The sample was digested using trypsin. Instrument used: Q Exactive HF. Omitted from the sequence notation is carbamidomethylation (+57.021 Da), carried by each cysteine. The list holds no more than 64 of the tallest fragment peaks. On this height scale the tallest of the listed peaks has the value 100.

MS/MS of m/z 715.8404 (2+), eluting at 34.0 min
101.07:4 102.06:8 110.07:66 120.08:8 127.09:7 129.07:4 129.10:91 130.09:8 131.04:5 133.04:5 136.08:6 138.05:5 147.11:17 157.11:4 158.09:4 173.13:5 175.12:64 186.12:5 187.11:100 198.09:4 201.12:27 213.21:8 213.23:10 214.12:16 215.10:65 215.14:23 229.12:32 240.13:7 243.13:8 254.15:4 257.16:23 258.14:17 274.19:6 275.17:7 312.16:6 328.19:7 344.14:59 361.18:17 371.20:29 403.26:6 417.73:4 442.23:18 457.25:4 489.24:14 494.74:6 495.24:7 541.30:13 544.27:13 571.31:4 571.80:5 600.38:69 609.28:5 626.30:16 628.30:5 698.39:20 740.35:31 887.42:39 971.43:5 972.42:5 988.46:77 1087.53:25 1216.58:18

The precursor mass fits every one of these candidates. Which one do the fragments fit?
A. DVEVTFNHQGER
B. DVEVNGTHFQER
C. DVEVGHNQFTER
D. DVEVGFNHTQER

Answer: A
b and y ion matches: 13 for A, 8 for B, 8 for C and 8 for D.

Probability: 0.99
Explained peaks: immonium Q = 101.07, immonium E = 102.06, immonium H = 110.07, immonium F = 120.08, y1-18 = 157.11, y1-17 = 158.09, int(VT-28) = 173.13, y1 = 175.12, a2 = 187.11, int(VT) = 201.12, b2 = 215.10, int(VE) = 229.12, int(VEV) = 328.19, b3 = 344.14, y3 = 361.18, y4 = 489.24, y8^2 = 494.74, y8^2 M+1 = 495.24, b5 = 544.27, y5-17 = 609.28, y5 = 626.30, y6 = 740.35, y7 = 887.42, y8-17 = 971.43, y8 = 988.46, y9 = 1087.53, y10 = 1216.58